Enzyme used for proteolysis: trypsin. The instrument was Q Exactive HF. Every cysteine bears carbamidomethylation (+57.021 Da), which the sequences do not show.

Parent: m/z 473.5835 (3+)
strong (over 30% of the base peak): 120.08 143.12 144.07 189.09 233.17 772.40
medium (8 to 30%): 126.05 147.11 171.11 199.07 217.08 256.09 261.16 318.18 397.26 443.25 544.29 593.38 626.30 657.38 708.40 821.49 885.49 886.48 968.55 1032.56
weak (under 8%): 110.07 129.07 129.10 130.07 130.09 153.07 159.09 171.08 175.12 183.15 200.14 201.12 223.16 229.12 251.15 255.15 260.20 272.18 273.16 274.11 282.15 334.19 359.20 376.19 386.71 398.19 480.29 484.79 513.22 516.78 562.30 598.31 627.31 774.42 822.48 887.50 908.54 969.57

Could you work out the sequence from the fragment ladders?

Precursor: m/z 473.5835; charge: 3+; neutral mass: 1417.729 Da.

y ladder from the C-terminus, baseline water + proton = 19.018:
y1 147.11: +128.09 = K
y2 260.20: +113.09 = L/I
y3 397.26: +137.06 = H
y4 544.29: +147.03 = M(+15.99)
y5 657.38: +113.09 = L/I
y6 772.40: +115.02 = D
y7 885.49: +113.09 = L/I
y8 1032.56: +147.07 = F
Delta (MH+ - last y): 386.18 = a gap (residues unknown)

b fragments, read from the N-terminus, starting with one proton (1.007):
b2 217.08: +216.07 = a gap consistent with D + T, or E + S
b3 274.11: +57.03 = G

b 274.11 plus y 1032.56 differs from the neutral mass plus two protons by 113.07 = L/I

From these steps alone: [216.07 Da]GLFLDLM(ox)HLK. Read L as L or I.

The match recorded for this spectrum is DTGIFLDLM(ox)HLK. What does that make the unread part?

- DT: calculated 216.075, observed 216.07
Total: 1417.728 Da calculated, 1417.729 Da from the precursor.

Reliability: 99%
Peaks accounted for: 147.11 y1, 260.20 y2, 397.26 y3, 544.29 y4, 657.38 y5, 772.40 y6, 386.71 y6^2, 885.49 y7, 443.25 y7^2, 1032.56 y8, 516.78 y8^2, 217.08 b2, 274.11 b3, 129.10 y1-H2O, 130.09 y1-NH3, 480.29 y4-CH4SO, 593.38 y5-CH4SO, 708.40 y6-CH4SO, 821.49 y7-CH4SO, 199.07 b2-H2O, 256.09 b3-H2O, 189.09 a2, 143.12 GI-CO internal, 171.11 GI internal, 201.12 LD-CO internal, 223.16 HL-CO internal, 229.12 LD internal, 233.17 IF-CO internal, 251.15 HL internal, 261.16 IF internal, 318.18 GIF internal, 110.07 immonium H, 120.08 immonium F